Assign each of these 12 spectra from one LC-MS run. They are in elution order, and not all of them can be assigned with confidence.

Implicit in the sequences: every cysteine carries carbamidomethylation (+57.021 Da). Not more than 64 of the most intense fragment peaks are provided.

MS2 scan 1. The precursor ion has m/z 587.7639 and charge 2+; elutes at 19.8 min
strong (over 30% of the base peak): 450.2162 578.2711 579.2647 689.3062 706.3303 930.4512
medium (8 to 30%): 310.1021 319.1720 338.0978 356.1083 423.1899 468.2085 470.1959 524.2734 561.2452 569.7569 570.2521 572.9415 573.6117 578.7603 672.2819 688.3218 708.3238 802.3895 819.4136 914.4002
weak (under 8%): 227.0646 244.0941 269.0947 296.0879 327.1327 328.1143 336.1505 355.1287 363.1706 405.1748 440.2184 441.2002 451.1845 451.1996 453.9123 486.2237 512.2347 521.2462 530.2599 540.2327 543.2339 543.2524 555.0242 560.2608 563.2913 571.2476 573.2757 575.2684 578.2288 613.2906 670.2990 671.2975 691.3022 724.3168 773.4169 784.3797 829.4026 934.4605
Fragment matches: y3 +SGR = 319.1720, y4 +M = 450.2162, y5 +Q = 578.2711, y6 +Q = 706.3303, y7 +I = 819.4136, b2 +DQ[Ammonia-loss] = 227.0646, b3 +E = 356.1083, y5-H2O = 560.2608, y5-NH3 = 561.2452, y6-H2O = 688.3218, y6-NH3 = 689.3062, y7-NH3 = 802.3895, y8-H2O = 930.4512, y9-H2O++ = 521.2462, b3-H2O = 338.0978, b4-H2O = 451.1845, a3 = 328.1143, precursor-H2O++ = 578.7603
Best hit: DQ[Ammonia-loss]EIQQMSGR
Estimated confidence: 65%
Observed mass: 1173.513 Da

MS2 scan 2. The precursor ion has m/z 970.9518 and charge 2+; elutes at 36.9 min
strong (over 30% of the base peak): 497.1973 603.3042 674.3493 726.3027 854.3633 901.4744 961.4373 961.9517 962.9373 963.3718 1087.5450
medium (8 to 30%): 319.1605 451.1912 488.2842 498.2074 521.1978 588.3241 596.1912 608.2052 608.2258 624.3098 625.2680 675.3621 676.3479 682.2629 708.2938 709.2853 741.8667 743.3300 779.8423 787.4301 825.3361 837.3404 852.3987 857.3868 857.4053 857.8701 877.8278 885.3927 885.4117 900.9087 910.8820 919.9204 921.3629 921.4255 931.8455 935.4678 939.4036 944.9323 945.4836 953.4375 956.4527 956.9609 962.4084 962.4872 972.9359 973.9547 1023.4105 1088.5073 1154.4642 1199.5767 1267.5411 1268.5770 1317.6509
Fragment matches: y5 = 488.2842, y6 +D = 603.3042, y7 +A = 674.3493, y8 +I = 787.4301, y9 +N = 901.4744, y11 +GE = 1087.5450, y17++ = 857.3868, b5 = 497.1973, b6 +Q = 625.2680, b7 +T = 726.3027, b8 +Q = 854.3633, b11 +GEN = 1154.4642, b12 +I = 1267.5411, b6-NH3 = 608.2258, b7-H2O = 708.2938, b7-NH3 = 709.2853, b8-NH3 = 837.3404, b10-NH3 = 1023.4105, precursor-H2O++ = 961.9517
Best hit: NLN[Ammonia-loss]GDQTQGENIADNGGIK
Estimated confidence: 45%
Could also be: NLNGDQ[Ammonia-loss]TQGENIADNGGIK, 15%; N[Ammonia-loss]LNGDQTQGENIADNGGIK, 10%
The peaks do not settle the modification site.
Observed mass: 1939.889 Da

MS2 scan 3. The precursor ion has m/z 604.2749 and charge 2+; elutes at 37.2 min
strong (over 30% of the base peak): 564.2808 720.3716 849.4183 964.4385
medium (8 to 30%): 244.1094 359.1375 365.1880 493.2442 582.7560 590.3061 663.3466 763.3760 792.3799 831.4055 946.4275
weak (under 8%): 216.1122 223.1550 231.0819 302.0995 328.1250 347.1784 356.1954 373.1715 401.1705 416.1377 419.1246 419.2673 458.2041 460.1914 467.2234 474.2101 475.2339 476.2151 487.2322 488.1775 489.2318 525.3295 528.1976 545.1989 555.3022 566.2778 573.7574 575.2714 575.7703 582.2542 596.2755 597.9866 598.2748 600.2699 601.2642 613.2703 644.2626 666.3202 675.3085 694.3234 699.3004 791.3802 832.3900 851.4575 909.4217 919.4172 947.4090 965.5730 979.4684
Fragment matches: y3 +MSK = 365.1880, y4 +Q = 493.2442, y5 +A = 564.2808, y6 +V = 663.3466, y7 +G = 720.3716, y8 +Q[Deamidated] = 849.4183, y9 +D = 964.4385, y10++ +W = 575.7703, b2 +GW = 244.1094, b3 +D = 359.1375, b4 +Q[Deamidated] = 488.1775, b5 +G = 545.1989, b6 +V = 644.2626, y3-H2O = 347.1784, y4-H2O = 475.2339, y4-NH3 = 476.2151, y8-H2O = 831.4055, y8-NH3 = 832.3900, y9-H2O = 946.4275, y9-NH3 = 947.4090, y9-NH3++ = 474.2101, a2 = 216.1122, DQ[Deamidated]G internal = 302.0995, GVAQ internal = 356.1954
Best hit: GWDQ[Deamidated]GVAQMSK
Estimated confidence: 99%
Modified residues: deamidation on Q4
Formula: C51H78N14O18S
Bonds covered: 8 of 10
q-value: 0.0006
Observed mass: 1206.535 Da
Order not shown by the fragments: M9-K11

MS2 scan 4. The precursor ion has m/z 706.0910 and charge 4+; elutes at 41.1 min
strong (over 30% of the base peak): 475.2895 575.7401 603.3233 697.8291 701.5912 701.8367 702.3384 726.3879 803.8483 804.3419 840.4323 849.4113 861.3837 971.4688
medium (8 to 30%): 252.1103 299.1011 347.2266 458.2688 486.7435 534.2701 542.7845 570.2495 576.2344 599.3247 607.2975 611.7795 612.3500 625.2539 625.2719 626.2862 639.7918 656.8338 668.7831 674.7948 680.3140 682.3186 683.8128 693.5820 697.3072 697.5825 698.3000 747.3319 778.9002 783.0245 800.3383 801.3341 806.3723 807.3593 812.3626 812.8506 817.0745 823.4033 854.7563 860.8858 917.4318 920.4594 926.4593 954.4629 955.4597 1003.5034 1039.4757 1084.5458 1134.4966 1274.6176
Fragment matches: none
Best hit: not identified
Observed mass: 2820.335 Da

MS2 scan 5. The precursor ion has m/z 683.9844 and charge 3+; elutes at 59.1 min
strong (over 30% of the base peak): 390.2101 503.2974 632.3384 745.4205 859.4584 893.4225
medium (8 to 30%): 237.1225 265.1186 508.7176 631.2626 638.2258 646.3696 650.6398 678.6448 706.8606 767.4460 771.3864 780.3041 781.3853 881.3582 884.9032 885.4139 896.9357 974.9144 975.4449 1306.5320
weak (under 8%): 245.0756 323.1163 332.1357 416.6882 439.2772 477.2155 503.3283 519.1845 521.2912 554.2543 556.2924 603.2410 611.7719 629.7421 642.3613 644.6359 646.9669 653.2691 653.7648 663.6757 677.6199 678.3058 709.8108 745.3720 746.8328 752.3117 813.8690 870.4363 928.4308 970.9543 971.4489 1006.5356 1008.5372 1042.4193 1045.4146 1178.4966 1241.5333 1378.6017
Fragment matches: none
Best hit: no peptide assigned
Observed mass: 2048.931 Da

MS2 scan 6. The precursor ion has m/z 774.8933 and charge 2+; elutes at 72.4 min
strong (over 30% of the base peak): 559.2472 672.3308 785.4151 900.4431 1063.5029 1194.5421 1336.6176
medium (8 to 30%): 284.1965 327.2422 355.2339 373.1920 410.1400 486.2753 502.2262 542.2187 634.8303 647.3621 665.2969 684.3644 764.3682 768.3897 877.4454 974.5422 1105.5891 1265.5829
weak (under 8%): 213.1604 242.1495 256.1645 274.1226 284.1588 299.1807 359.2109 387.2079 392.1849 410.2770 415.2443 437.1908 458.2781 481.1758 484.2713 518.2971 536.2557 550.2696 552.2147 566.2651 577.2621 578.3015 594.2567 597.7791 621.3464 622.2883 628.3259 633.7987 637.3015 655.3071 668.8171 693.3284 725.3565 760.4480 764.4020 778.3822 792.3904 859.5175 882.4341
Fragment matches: y4 = 502.2262, y5 +G = 559.2472, y6 +I = 672.3308, y7 +L = 785.4151, y8 +D = 900.4431, y9 +Y = 1063.5029, y10 +M = 1194.5421, y10++ = 597.7791, y11 +A = 1265.5829, y12 +A = 1336.6176, y12++ = 668.8171, y13++ +I = 725.3565, b2 +VI = 213.1604, b3 +A = 284.1965, b4 +A = 355.2339, b5 +M = 486.2753, b7 +YD = 764.3682, b8 +L = 877.4454, y5-NH3 = 542.2187, y6-NH3 = 655.3071, y7-NH3 = 768.3897, y8-H2O = 882.4341, a5 = 458.2781, IAA internal = 256.1645, AAM internal = 274.1226, IAAM internal = 387.2079, YDL internal = 392.1849, MYD internal = 410.1400, AMYD internal = 481.1758
Best hit: VIAAMYDLIGET[Dehydrated]DR
Estimated confidence: 45%
Could also be: VIAAMYDLIGETD[Dehydrated]R, 25%; VIAAMYDLIGE[Dehydrated]TDR, 20%
The peaks do not settle the modification site.
Observed mass: 1547.772 Da

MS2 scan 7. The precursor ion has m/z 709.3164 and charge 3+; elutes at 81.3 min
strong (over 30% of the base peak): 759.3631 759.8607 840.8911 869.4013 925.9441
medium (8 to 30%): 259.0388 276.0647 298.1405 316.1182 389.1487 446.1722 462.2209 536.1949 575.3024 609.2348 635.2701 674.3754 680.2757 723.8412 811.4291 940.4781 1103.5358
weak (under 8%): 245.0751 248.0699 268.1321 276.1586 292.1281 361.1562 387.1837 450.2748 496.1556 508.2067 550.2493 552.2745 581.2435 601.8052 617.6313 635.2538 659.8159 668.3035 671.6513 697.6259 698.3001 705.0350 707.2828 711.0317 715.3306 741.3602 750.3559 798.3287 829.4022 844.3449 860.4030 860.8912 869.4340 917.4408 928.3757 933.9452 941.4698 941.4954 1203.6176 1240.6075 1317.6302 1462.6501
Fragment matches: none
Best hit: no confident match
Observed mass: 2124.927 Da

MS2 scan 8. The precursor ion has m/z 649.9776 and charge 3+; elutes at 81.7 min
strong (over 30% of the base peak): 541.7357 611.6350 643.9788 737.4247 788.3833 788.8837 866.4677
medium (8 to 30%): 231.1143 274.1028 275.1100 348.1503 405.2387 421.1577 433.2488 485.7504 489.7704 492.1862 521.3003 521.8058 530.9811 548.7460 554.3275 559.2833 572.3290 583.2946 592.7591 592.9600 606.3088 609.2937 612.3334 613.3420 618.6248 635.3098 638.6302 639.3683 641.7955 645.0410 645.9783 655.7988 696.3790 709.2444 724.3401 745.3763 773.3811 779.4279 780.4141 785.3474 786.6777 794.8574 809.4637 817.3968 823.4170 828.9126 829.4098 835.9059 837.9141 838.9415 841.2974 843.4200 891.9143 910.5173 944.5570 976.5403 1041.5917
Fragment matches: y7 = 737.4247, y8 +E = 866.4677, y10++ +LK = 554.3275, y14++ = 788.3833, y15++ +V = 837.9141, b3 +DGT = 274.1028, b8 = 841.2974, b10++ +LK = 541.7357, b12++ +EV = 655.7988, y9-H2O = 976.5403, y15-H2O++ = 828.9126, y15-NH3++ = 829.4098, precursor-H2O+++ = 643.9788, y14++ 13C = 788.8837
Best hit: DGTVSLDDLKEVYASLGK and a calcium ion in place of two protons (+37.947 Da), position not fixed by the fragments
Estimated confidence: 40%
Observed mass: 1946.911 Da

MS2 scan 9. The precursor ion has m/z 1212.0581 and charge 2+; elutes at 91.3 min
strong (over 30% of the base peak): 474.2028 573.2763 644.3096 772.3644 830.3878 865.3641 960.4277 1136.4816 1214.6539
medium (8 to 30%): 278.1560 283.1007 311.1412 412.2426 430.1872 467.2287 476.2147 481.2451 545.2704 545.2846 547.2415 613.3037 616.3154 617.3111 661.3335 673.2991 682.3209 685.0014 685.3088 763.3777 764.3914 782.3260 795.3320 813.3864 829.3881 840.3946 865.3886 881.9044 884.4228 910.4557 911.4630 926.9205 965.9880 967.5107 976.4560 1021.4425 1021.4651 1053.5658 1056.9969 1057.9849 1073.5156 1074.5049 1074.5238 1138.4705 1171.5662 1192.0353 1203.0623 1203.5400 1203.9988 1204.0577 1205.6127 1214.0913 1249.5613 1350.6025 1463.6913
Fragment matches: none
Best hit: no peptide assigned
Observed mass: 2422.102 Da

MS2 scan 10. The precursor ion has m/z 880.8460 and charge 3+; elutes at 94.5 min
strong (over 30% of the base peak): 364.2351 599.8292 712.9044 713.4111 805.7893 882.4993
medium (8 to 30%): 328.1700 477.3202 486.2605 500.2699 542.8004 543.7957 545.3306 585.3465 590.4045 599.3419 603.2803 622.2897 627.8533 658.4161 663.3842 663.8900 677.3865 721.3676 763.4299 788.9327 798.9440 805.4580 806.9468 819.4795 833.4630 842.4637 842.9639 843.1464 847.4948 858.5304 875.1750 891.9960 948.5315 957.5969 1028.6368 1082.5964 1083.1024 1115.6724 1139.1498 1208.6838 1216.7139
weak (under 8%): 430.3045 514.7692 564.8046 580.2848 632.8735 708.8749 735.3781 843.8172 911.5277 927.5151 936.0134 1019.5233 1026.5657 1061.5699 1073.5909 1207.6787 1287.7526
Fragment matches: none
Best hit: no reliable match
Observed mass: 2639.516 Da

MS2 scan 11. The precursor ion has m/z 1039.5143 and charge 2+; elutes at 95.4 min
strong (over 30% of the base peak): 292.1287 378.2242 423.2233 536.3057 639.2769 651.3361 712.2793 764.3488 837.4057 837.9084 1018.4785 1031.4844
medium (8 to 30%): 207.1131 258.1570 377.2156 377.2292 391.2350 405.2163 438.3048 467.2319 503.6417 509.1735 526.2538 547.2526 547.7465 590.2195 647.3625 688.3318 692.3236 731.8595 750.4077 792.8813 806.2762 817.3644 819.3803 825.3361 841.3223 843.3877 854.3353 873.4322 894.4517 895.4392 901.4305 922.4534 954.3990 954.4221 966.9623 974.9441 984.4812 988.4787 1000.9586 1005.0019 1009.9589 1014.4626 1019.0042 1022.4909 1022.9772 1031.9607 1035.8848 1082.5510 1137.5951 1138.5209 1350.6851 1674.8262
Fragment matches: none
Best hit: no reliable match
Observed mass: 2077.014 Da

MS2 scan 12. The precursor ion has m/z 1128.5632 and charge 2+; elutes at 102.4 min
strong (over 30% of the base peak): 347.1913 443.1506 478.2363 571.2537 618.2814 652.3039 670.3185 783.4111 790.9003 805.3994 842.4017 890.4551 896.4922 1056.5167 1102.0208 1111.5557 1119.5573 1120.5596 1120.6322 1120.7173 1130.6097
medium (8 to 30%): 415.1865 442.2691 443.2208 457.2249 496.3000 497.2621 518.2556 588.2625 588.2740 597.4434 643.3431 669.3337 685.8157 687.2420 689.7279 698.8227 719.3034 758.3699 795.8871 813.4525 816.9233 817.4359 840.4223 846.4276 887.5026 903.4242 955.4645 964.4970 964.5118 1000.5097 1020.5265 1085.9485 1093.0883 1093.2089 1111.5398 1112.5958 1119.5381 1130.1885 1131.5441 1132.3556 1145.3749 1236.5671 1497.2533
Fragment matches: none
Best hit: not identified
Observed mass: 2255.112 Da

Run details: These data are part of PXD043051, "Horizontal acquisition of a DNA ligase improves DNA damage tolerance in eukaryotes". Material from Adineta vaga was analysed. Sample details: material: whole animal soluble protein extract. Digest: trypsin. Acquisition was done on timsTOF Pro.